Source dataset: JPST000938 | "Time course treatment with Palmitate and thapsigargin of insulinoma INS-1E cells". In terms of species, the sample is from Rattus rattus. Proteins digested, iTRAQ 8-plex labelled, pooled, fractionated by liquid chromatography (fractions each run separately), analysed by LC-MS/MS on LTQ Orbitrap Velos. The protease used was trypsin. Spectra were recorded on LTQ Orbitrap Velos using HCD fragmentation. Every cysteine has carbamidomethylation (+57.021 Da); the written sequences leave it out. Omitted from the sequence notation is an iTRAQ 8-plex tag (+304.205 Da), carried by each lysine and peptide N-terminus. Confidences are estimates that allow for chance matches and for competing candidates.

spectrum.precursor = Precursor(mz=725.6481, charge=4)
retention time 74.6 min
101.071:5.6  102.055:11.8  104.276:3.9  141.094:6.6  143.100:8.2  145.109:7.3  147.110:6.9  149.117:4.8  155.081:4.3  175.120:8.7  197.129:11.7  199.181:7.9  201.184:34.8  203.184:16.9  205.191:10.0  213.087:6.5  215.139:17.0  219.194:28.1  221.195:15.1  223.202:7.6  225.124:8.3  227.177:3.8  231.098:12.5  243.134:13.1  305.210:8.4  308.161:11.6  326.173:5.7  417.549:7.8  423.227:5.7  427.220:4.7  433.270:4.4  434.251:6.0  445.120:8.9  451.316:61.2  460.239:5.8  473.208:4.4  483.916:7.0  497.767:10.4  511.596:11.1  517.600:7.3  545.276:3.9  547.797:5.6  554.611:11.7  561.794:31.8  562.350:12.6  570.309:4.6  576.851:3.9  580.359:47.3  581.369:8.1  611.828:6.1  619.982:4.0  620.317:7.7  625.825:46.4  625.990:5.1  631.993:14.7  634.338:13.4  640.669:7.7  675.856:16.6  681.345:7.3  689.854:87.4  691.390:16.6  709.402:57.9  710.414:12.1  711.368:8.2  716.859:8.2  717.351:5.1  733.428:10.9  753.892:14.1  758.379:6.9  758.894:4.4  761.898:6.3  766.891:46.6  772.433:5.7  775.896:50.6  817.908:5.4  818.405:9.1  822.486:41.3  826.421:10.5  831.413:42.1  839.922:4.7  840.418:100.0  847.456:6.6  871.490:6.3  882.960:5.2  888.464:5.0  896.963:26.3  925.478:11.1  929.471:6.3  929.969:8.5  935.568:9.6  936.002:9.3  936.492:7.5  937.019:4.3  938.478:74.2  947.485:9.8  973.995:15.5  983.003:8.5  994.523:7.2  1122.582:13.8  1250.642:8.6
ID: QREEFQQQATELTAIIEEK
Confidence: 0.99
Explained intensity: 66%; Cleavages seen: 15 of 18; From protein: Golgin subfamily A member 1 (Golga1, A6JEW1); Order not fixed by the main ion series: R2-E4, A9-T10
Fragment annotation: Q immonium at 101.071, E immonium at 102.055, internal-LT-H2O at 197.129, internal-II-CO at 199.181, internal-TE-H2O at 213.087, internal-LT at 215.139, internal-EL-H2O at 225.124, internal-II at 227.177, internal-TE at 231.098, internal-EL at 243.134, cleaved tag at 305.210, b1 at 433.270, y1 at 451.316, b5++ at 497.767, b6++ at 561.794, y2-H2O at 562.350, y2 at 580.359, y2 isotope at 581.369, b7++ at 625.825, b8-NH3++ at 681.345, b8++ at 689.854, y3-H2O at 691.390, y3 at 709.402, y3 isotope at 710.414, b9-NH3++ at 716.859, b9-NH3++ isotope at 717.351, b10-H2O++ at 766.891, b10++ at 775.896, y4 at 822.486, b11-H2O++ at 831.413, b11++ at 840.418, b4 at 847.456, b12++ at 896.963, y5 at 935.568, b13-H2O++ at 938.478, b13++ at 947.485, b14-H2O++ at 973.995, b14++ at 983.003, b5 at 994.523, b6 at 1122.582, b7 at 1250.642